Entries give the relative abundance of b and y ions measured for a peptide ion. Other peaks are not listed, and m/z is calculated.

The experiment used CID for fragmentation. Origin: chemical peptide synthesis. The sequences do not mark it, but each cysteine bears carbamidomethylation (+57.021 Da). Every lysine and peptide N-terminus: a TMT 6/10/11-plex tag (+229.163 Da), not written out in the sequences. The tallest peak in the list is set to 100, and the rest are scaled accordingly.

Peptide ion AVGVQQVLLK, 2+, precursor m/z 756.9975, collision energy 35
301.207: 45% b1
376.276: 99% y1
400.276: 46% b2
457.297: 52% b3
489.360: 70% y2
528.853: 21% y7++
556.366: 75% b4
557.363: 11% y8++
602.444: 96% y3
606.898: 4% y9++
684.424: 54% b5
701.512: 57% y4
812.483: 78% b6
829.571: 42% y5
911.551: 84% b7
957.629: 82% y6
1024.635: 80% b8
1056.698: 20% y7
1113.719: 100% y8
1137.719: 71% b9
1212.788: 56% y9

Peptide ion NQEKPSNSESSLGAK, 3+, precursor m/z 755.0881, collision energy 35
344.213: 8% b1
352.729: 2% y5++
376.276: 23% y1
447.313: 12% y2
460.766: 2% y7++
472.272: 11% b2
479.790: 31% b4++
504.334: 55% y3
528.316: 3% b5++
561.304: 2% y9++
571.832: 5% b6++
601.314: 23% b3
604.820: 1% y10++
617.418: 17% y4
628.854: 26% b7++
653.346: 8% y11++
672.370: 12% b8++
704.450: 54% y5
736.891: 100% b9++
780.407: 24% b10++
791.482: 33% y6
823.923: 38% b11++
831.975: 39% y12++
880.465: 36% b12++
896.496: 13% y13++
908.976: 29% b13++
920.525: 9% y7
944.494: 20% b14++
958.572: 15% b4
960.526: 11% y14++
1007.557: 18% y8
1055.625: 46% b5
1121.600: 5% y9
1142.657: 1% b6
1208.632: 2% y10
1305.685: 20% y11

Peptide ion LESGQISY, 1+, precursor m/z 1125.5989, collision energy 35
343.254: 4% b1
472.297: 18% b2
559.329: 10% b3
616.350: 11% b4
744.409: 100% b5
857.493: 83% b6
944.525: 53% b7

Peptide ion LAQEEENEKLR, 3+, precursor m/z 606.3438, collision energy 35
175.119: 4% y1
288.203: 2% y2
323.234: 23% y3++
343.254: 17% b1
387.755: 6% y4++
414.291: 17% b2
444.777: 100% y5++
509.298: 88% y6++
542.350: 23% b3
573.819: 84% y7++
638.341: 5% y8++
645.461: 5% y3
671.393: 48% b4
702.370: 10% y9++
737.889: 80% y10++
765.414: 50% b9++
774.503: 2% y4
800.435: 50% b5
821.956: 53% b10++
888.546: 3% y5
929.478: 31% b6
1017.589: 2% y6
1043.521: 3% b7
1146.632: 2% y7
1172.563: 7% b8

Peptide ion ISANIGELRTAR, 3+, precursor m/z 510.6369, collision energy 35
175.119: 10% y1
246.156: 2% y2
252.156: 2% y4++
308.698: 100% y5++
343.254: 7% b1
347.204: 11% y3
373.219: 1% y6++
401.730: 3% y7++
430.286: 6% b2
458.272: 5% y8++
550.812: 5% y10++
592.353: 11% b9++
594.328: 23% y11++
615.366: 55% b4
616.389: 17% y5
642.877: 9% b10++
678.396: 24% b11++
728.450: 16% b5
785.472: 32% b6
802.453: 2% y7
914.514: 27% b7
915.537: 12% y8

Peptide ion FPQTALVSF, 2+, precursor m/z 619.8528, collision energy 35
253.118: 48% y2
352.187: 24% y3
377.239: 14% b1
465.271: 14% y4
602.350: 62% b3
703.398: 5% b4
774.435: 38% b5
862.467: 10% y8
887.519: 81% b6
986.587: 100% b7
1073.619: 19% b8

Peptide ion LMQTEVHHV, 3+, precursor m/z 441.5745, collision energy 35
196.606: 2% y3++
246.140: 13% y4++
255.145: 21% y2
310.661: 6% y5++
343.254: 63% b1
361.185: 35% y6++
392.204: 52% y3
425.214: 9% y7++
474.295: 62% b2
490.735: 2% y8++
491.272: 100% y4
534.789: 9% b7++
602.353: 67% b3
603.319: 83% b8++
620.315: 38% y5
703.401: 16% b4
721.363: 48% y6
832.444: 14% b5
931.512: 1% b6

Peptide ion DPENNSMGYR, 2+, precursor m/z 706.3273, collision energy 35
345.197: 55% b1
395.204: 2% y3
526.244: 3% y4
534.232: 2% y9++
571.292: 11% b3
613.276: 4% y5
685.335: 3% b4
727.319: 3% y6
799.378: 6% b5
841.362: 16% y7
886.410: 6% b6
970.405: 1% y8
1017.451: 7% b7
1067.458: 100% y9
1074.472: 8% b8
1237.536: 6% b9